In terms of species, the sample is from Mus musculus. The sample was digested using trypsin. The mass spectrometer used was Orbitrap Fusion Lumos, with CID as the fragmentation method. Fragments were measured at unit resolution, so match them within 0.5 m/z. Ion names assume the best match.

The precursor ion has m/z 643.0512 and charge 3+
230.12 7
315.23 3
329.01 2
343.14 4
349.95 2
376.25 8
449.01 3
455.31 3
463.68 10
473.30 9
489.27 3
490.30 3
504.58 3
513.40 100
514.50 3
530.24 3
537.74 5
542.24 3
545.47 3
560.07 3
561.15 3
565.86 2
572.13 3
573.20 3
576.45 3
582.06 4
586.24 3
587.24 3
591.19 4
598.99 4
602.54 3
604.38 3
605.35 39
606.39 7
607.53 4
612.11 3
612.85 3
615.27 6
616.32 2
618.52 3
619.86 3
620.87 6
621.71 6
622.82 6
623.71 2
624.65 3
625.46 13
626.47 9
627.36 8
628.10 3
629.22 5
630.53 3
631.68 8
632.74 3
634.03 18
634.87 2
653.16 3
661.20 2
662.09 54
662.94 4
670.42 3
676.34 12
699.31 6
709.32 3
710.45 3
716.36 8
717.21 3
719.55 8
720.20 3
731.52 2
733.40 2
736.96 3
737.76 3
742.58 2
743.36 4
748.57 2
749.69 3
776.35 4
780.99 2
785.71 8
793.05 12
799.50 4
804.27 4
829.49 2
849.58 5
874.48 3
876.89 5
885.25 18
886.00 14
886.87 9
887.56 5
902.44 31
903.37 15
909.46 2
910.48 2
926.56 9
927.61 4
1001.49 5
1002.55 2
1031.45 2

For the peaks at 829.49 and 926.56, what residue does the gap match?
Gap: 97.07 | Match: proline (P) | Residue mass: 97.05

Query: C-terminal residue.
K, lysine.

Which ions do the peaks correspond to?
376.25 is y1, 716.36 is y4, 829.49 is y5, 926.56 is y6, 463.68 is y6++, 513.40 is y7++, 662.09 is y10++, 719.55 is y11++, 793.05 is y12++, 343.14 is b1, 605.35 is b3, 676.34 is b4, 902.44 is b6, 1001.49 is b7, 473.30 is b2-NH3, 315.23 is a1, 717.21 is y4 13C, 903.37 is b6 13C, 927.61 is y6 13C, 1002.55 is b7 13C

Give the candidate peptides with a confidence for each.
[TMT6plex]-LFDAPEVPLPSRK[TMT6plex]
P(correct): 99%
Close rivals: none

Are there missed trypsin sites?
Count: 1. Location: after R12.

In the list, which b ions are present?
b1, b3, b4, b6 and b7.

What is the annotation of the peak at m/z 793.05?
Peak at m/z 793.05, assigned y12++: the last 12 residues (FDAPEVPLPSRK), charge 2+.